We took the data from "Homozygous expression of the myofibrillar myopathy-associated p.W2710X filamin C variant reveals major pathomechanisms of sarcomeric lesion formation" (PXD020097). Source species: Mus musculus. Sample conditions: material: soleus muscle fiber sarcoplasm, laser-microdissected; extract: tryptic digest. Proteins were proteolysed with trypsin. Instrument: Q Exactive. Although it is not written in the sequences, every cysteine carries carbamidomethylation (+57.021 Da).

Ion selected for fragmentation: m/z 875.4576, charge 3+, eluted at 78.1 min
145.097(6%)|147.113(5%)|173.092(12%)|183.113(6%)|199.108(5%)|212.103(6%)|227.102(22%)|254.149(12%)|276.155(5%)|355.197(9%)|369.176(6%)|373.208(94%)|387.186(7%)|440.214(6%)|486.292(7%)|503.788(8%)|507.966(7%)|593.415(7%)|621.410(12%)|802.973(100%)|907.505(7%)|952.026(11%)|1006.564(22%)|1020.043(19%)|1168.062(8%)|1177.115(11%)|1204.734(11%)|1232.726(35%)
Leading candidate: ATVDAEGNFDPRPVETLNVIIPEK (high)
PTMs: none | Calculated mass: 2623.3493 Da | Precursor mass error: +0.6 ppm | Share of listed intensity explained: 66% | Backbone bonds with an ion: 8 of 23 | Observed mass: 2623.351 Da
Ions assigned: 145.097: a2+, 147.113: y1+, 173.092: b2+, 199.108: internal-PE-CO, 227.102: internal-PE, 254.149: b3-H2O+, 276.155: y2+, 355.197: y3-H2O+, 369.176: b4-H2O+, 373.208: y3+, 387.186: b4+, 440.214: b5-H2O+, 486.292: y4+, 802.973: y14++, 1177.115: y21++